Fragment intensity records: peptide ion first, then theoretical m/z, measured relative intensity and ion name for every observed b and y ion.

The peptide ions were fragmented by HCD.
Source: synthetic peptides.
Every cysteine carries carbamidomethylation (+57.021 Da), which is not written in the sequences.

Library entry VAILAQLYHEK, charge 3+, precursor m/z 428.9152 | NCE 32
147.11	26	y1
171.11	84	b2
207.11	19	y3++
276.16	20	y2
284.20	23	b3
288.64	3	y4++
397.28	3	b4
409.21	10	y6++
413.21	52	y3
444.73	14	y7++
501.27	28	y8++
505.30	1	b9++
557.82	17	y9++
576.28	57	y4
593.33	12	y10++
596.38	3	b6
689.36	47	y5
817.42	39	y6
888.46	100	y7
1001.54	39	y8

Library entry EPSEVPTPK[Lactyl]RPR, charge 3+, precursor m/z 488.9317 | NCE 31
175.12	15	y1
227.10	3	b2
272.17	3	y2
314.13	1	b3
363.22	12	y5++
413.75	5	y6++
428.27	1	y3
462.27	100	y7++
511.81	34	y8++
576.33	7	y9++
619.85	32	y10++
668.37	2	y11++
725.44	5	y5
826.49	1	y6
923.54	1	y7

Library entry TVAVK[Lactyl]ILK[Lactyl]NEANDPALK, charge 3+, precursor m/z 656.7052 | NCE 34
147.11	100	y1
201.12	13	b2
272.16	11	b3
371.23	8	b4
571.34	12	b5
620.86	8	b10++
656.38	80	b11++
713.40	10	b12++
848.98	15	y14++
911.50	50	b16++

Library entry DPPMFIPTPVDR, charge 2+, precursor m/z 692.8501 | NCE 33
175.12	24	y1
213.09	20	b2
290.15	1	y2
310.14	21	b3
342.69	1	y6++
441.18	12	b4
486.27	7	y4
586.81	1	y10++
587.31	6	y5
588.25	13	b5
635.34	9	y11++
684.37	100	y6
701.33	14	b6
797.45	25	y7
944.52	33	y8
1075.56	16	y9
1172.61	54	y10

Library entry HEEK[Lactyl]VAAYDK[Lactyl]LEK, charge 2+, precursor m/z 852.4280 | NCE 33
147.11	30	y1
267.11	100	b2
276.16	22	y2
383.69	2	b6++
389.24	21	y3
396.15	17	b3
419.21	4	b7++
589.36	46	y4
596.27	65	b4
695.34	41	b5
704.38	20	y5
766.37	34	b6
837.41	48	b7
867.45	26	y6
938.48	38	y7
1000.47	15	b8
1009.52	77	y8
1108.59	44	y9
1115.50	38	b9
1308.70	22	y10
1315.62	28	b10
1428.70	11	b11
1437.75	52	y11
1557.74	8	b12
1566.79	22	y12

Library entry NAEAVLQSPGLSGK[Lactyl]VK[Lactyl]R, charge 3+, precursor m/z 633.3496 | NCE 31
175.12	45	y1
186.09	37	b2
315.13	9	b3
366.22	5	y5++
375.24	21	y2
386.17	36	b4
409.74	9	y6++
474.30	10	y3
485.24	8	b5
543.32	100	y9++
586.84	6	y10++
598.32	6	b6
674.42	2	y4
726.38	10	b7
731.44	45	y5
813.41	15	b8
818.47	66	y6
931.56	17	y7
988.58	31	y8
1085.63	57	y9
1172.66	10	y10

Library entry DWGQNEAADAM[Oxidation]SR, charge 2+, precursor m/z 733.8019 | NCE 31
175.12	55	y1
262.15	27	y2
302.11	100	b2
359.14	22	b3
409.19	27	y3
480.22	94	y4
487.19	17	b4
490.71	4	y9++
554.74	5	y10++
595.25	37	y5
666.29	89	y6
730.28	8	b6
737.32	96	y7
866.37	68	y8
980.41	47	y9
987.38	3	b9
1165.49	50	y11

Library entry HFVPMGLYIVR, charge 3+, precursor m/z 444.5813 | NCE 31
175.12	28	y1
241.13	12	b4++
274.19	25	y2
275.67	7	y4++
285.13	30	b2
306.65	5	b5++
332.21	1	y5++
384.20	56	b3
387.27	49	y3
391.70	1	b7++
473.24	1	b8++
481.26	6	b4
524.30	1	y9++
550.33	100	y4
612.30	6	b5
663.42	5	y5
669.32	38	b6
720.44	32	y6
782.40	20	b7
851.48	2	y7
945.47	1	b8

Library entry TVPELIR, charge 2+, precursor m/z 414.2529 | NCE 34
175.12	92	y1
201.12	9	b2
288.20	30	y2
298.18	9	b3
401.29	64	y3
530.33	100	y4

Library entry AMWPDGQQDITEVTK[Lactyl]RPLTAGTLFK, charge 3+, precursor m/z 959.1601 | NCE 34
147.11	25	y1
203.08	19	b2
294.18	48	y2
389.16	12	b3
407.27	12	y3
486.22	4	b4
508.31	4	y4
552.33	2	y10++
565.33	13	y5
636.37	12	y6
652.39	2	y11++
702.91	10	y12++
737.42	11	y7
752.45	14	y13++
786.32	2	b7
816.97	10	y14++
867.49	35	y15++
924.04	27	y16++
947.56	23	y9
981.55	38	y17++
1045.58	33	y18++
1103.66	10	y10
1109.61	2	y19++
1138.12	48	y20++
1195.63	36	y21++
1244.16	100	y22++
1303.77	9	y11
1337.20	7	y23++
1404.82	24	y12
1503.89	14	y13
1632.93	10	y14
1733.98	21	y15
1847.06	7	y16
1962.09	5	y17

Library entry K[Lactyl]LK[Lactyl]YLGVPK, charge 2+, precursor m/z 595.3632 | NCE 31
147.11	48	y1
244.17	100	y2
314.21	11	b2
343.23	5	y3
395.74	1	b5++
400.26	6	y4
424.25	1	b6++
438.76	3	y7++
495.31	2	y8++
513.34	3	y5
514.32	18	b3
676.40	13	y6
790.47	2	b5
847.49	7	b6
876.52	26	y7
946.56	7	b7
989.60	6	y8

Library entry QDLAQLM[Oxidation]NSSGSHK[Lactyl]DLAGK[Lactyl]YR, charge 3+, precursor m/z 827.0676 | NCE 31
175.12	100	y1
244.09	81	b2
338.18	10	y2
357.18	81	b3
428.21	14	b4
538.30	19	y3
547.80	19	y8++
556.27	7	b5
595.32	38	y4
616.33	14	y9++
659.84	16	y10++
666.36	38	y5
731.87	8	y12++
775.38	36	y13++
779.44	37	y6
816.39	7	b7
832.41	68	y14++
894.47	61	y7
905.92	58	y15++
962.47	25	y16++
971.45	5	b18++
1062.01	44	y18++
1071.51	3	b19++
1094.58	27	y8
1118.55	9	y19++
1318.68	12	y10
1375.70	5	y11
1462.73	6	y12
1549.76	6	y13
1663.80	9	y14